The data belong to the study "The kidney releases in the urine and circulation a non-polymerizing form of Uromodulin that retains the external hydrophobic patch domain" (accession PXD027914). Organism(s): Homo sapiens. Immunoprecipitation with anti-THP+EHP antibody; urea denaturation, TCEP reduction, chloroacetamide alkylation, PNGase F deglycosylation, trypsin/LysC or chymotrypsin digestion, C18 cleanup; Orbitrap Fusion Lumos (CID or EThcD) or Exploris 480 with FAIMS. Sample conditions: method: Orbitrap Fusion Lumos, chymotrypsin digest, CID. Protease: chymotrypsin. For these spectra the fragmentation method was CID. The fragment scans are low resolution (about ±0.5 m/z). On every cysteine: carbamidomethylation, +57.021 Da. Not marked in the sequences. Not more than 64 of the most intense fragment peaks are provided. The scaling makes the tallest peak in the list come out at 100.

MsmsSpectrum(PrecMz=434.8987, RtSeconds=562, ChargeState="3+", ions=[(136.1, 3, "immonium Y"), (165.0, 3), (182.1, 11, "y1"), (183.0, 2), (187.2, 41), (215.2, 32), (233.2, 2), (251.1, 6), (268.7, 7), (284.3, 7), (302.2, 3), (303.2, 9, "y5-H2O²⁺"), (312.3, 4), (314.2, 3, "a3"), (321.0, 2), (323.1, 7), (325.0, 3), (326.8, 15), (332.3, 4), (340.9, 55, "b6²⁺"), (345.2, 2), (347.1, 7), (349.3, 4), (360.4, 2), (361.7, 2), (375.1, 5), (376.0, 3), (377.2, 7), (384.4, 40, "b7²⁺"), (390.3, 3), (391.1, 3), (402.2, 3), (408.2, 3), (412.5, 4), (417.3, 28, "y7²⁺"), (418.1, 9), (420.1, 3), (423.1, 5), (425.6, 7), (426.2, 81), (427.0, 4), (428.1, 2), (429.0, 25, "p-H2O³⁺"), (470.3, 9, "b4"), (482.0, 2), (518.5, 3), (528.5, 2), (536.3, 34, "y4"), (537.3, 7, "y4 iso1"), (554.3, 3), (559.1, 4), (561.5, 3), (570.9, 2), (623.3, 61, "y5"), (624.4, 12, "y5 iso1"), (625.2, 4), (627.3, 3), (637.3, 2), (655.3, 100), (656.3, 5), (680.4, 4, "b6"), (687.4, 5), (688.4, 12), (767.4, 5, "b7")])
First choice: QRGQPLSPEKY (confidence 0.99)
Modified residues: none
Formula: C57H91N17O18
Theoretical neutral mass: 1301.6728 Da
Mass error: +1.1 ppm
Explained intensity: 40%
Cleavages seen: 4 of 10
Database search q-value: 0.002
Source protein: Immunoglobulin heavy constant mu (IGHM, P01871)
Position in protein: 367-377
Taxon: Homo sapiens
Precursor neutral mass: 1301.674 Da
Stretches of unproven order: Q1-Q4, P5-L6, P8-K10